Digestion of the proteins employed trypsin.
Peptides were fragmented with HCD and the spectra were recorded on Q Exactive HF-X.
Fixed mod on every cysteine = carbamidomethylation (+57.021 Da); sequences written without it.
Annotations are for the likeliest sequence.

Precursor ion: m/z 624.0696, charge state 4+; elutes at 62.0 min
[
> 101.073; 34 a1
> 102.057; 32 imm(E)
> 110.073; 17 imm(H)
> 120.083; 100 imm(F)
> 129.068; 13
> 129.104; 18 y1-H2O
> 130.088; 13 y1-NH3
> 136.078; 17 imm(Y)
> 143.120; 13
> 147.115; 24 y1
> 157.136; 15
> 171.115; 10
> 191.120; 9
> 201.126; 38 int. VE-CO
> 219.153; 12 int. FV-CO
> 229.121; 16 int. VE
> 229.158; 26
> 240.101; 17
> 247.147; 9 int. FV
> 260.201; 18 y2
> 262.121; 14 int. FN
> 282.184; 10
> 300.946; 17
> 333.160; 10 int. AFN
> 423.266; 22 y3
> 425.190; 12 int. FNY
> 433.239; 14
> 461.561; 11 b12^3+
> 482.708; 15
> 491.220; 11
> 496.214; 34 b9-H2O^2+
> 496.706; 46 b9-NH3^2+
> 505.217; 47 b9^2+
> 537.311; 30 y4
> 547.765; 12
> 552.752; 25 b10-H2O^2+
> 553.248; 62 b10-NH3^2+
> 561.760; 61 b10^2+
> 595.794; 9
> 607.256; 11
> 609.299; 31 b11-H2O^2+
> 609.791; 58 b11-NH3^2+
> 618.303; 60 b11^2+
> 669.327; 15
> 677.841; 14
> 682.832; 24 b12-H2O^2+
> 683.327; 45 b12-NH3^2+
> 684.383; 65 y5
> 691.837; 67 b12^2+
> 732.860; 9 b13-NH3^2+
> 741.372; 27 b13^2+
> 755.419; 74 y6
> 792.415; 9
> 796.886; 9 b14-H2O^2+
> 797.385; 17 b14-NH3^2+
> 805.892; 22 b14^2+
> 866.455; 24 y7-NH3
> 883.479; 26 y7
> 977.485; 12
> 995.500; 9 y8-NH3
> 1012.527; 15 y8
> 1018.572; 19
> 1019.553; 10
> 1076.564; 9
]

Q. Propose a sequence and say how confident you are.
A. QDEGHSFAHLLFVEQAFNYLK (almost certain, 99%)

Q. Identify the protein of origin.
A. Class I SAM-dependent methyltransferase (BTBSAS_10280, A0A1D2LXR1, Brochothrix thermosphacta), residues 214 to 234.

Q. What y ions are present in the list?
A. y1, y2, y3, y4, y5, y6, y7 and y8.

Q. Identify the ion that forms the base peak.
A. Ion: imm(F). m/z: 120.083. Corresponds to the immonium ion of phenylalanine.

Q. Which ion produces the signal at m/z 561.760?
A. m/z 561.760 = b10^2+; the first 10 residues (QDEGHSFAHL), charge 2+.